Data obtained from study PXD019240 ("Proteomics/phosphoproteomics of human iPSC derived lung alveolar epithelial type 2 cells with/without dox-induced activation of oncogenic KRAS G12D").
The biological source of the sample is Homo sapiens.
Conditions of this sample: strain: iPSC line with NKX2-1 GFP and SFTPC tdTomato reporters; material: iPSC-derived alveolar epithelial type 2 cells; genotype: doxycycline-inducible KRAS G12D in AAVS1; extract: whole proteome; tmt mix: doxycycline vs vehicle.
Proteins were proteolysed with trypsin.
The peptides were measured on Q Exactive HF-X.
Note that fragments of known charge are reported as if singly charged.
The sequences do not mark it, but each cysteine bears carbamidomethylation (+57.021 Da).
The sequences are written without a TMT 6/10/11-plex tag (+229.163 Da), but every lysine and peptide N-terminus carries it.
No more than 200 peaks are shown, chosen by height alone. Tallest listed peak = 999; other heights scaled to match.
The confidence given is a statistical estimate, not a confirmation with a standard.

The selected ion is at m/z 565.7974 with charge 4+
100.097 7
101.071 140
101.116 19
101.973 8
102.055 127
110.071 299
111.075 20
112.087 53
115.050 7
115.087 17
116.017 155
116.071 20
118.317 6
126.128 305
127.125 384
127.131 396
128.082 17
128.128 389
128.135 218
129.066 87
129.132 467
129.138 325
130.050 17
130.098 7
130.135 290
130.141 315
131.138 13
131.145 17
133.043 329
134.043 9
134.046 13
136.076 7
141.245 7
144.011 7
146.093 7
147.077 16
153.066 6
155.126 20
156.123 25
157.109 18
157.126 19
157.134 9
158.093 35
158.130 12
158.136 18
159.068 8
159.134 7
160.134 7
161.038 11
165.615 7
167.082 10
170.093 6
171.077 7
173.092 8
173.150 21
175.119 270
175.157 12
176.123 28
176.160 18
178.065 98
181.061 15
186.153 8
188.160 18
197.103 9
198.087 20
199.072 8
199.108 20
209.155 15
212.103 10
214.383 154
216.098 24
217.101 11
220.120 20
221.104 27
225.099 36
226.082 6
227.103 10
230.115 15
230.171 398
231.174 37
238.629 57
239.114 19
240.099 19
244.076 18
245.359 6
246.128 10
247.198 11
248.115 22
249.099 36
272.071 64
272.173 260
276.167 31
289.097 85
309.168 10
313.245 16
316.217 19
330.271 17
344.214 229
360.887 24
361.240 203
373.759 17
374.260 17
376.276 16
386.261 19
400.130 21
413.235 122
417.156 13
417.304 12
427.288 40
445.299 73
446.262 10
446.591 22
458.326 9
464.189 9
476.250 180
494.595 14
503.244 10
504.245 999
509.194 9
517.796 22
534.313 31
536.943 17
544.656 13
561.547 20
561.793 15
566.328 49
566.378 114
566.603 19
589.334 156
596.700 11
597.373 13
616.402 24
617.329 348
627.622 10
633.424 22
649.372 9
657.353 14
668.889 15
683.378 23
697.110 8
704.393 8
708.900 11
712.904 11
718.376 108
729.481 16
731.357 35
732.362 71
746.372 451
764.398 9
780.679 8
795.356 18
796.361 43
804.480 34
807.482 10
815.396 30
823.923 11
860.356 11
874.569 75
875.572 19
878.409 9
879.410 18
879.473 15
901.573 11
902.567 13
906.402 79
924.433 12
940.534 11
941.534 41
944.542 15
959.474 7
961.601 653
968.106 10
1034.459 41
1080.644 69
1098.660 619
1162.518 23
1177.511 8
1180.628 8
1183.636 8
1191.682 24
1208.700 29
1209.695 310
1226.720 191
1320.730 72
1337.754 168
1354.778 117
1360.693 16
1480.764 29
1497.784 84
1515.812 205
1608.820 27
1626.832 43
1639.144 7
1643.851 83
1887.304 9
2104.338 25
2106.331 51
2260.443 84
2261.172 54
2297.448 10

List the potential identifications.
NCLECQQHSQLKTR, 99%

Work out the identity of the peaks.
101.071: immonium Q
102.055: immonium E
110.071: immonium H
111.075: immonium H iso1
112.087: immonium R-NH3
126.128: tag reporter
127.125: tag reporter
127.131: tag reporter
128.128: tag reporter
128.135: tag reporter
129.132: tag reporter
129.138: tag reporter
130.135: tag reporter
130.141: tag reporter
131.138: tag reporter
131.145: tag reporter
133.043: immonium C(cam)
134.046: immonium C(cam) iso1
157.109: y1-H2O
158.093: y1-NH3
175.119: y1
176.123: y1 iso1
197.103: internal HS-CO
198.087: internal SQ-H2O
216.098: internal SQ
225.099: internal HS
230.171: tag ion
231.174: tag ion iso1
276.167: y2
289.097: internal CQ
316.217: a1
344.214: b1
373.759: y4^2
417.156: internal CQQ
476.250: a2
504.245: b2
561.547: parent-NH3^4
561.793: parent-NH3^4 iso1
589.334: a3
616.402: y3-NH3
617.329: b3
633.424: y3
668.889: y9-H2O^2
718.376: a4
729.481: y4-NH3
746.372: b4
874.569: y5
875.572: y5 iso1
878.409: a5
906.402: b5
961.601: y6
1034.459: b6
1080.644: y7-H2O
1098.660: y7
1162.518: b7
1208.700: y8-H2O
1209.695: y8-NH3
1226.720: y8
1337.754: y9-NH3
1354.778: y9
1497.784: y10-NH3
1626.832: y11-NH3
1643.851: y11